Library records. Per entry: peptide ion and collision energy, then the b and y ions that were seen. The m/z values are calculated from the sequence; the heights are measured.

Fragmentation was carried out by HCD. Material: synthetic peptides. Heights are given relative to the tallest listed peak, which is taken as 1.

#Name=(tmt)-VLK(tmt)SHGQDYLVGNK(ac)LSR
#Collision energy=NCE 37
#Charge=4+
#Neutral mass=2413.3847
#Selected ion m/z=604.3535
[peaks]
add_peak(175.119, 0.06) (y1)
add_peak(262.151, 0.05) (y2)
add_peak(329.239, 0.01) (b1)
add_peak(341.895, 0.02) (b5^3)
add_peak(360.903, 0.04) (b6^3)
add_peak(375.235, 0.05) (y3)
add_peak(400.294, 0.03) (b3^2)
add_peak(403.589, 0.10) (b7^3)
add_peak(408.240, 0.01) (y7^2)
add_peak(441.931, 1.00) (b8^3)
add_peak(443.810, 0.08) (b4^2)
add_peak(496.285, 0.15) (b9^3)
add_peak(512.339, 0.15) (b5^2)
add_peak(533.980, 0.02) (b10^3)
add_peak(540.850, 0.09) (b6^2)
add_peak(545.341, 0.04) (y4)
add_peak(659.383, 0.07) (y5)
add_peak(662.393, 0.44) (b8^2)
add_peak(716.405, 0.43) (y6)
add_peak(718.421, 0.03) (b15^3)
add_peak(743.925, 0.19) (b9^2)
add_peak(800.467, 0.08) (b10^2)
add_peak(815.473, 0.26) (y7)
add_peak(928.557, 0.08) (y8)
add_peak(1091.621, 0.02) (y9)
add_peak(1206.648, 0.01) (y10)
END

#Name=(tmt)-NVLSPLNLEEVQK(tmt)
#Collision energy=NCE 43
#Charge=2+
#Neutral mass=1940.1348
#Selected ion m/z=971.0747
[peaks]
add_peak(344.213, 1.00) (b1)
add_peak(376.276, 0.27) (y1)
add_peak(443.282, 0.69) (b2)
add_peak(504.334, 0.21) (y2)
add_peak(556.366, 0.41) (b3)
add_peak(603.403, 0.12) (y3)
add_peak(643.398, 0.27) (b4)
add_peak(732.445, 0.07) (y4)
add_peak(853.534, 0.04) (b6)
add_peak(861.488, 0.05) (y5)
add_peak(967.577, 0.05) (b7)
add_peak(974.572, 0.03) (y6)
add_peak(1080.661, 0.02) (b8)
add_peak(1088.615, 0.03) (y7)
add_peak(1209.704, 0.01) (b9)
add_peak(1298.752, 0.04) (y9)
add_peak(1338.747, 0.01) (b10)
add_peak(1385.784, 0.02) (y10)
END

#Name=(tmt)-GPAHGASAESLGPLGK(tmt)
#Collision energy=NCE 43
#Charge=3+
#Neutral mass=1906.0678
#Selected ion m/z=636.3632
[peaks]
add_peak(287.192, 0.08) (b1)
add_peak(296.674, 0.59) (b4^2)
add_peak(322.221, 0.07) (y4^2)
add_peak(325.185, 1.00) (b5^2)
add_peak(360.703, 0.52) (b6^2)
add_peak(376.276, 0.41) (y1)
add_peak(384.244, 0.04) (b2)
add_peak(404.219, 0.47) (b7^2)
add_peak(433.297, 0.79) (y2)
add_peak(439.738, 0.11) (b8^2)
add_peak(455.282, 0.69) (b3)
add_peak(504.259, 0.16) (b9^2)
add_peak(546.381, 0.34) (y3)
add_peak(547.775, 0.08) (b10^2)
add_peak(592.340, 0.21) (b4)
add_peak(594.345, 0.02) (y10^2)
add_peak(643.434, 0.35) (y4)
add_peak(649.362, 0.12) (b5)
add_peak(700.456, 0.40) (y5)
add_peak(720.399, 0.09) (b6)
add_peak(807.431, 0.07) (b7)
add_peak(813.540, 0.05) (y6)
add_peak(878.468, 0.03) (b8)
add_peak(900.572, 0.05) (y7)
add_peak(1007.511, 0.03) (b9)
END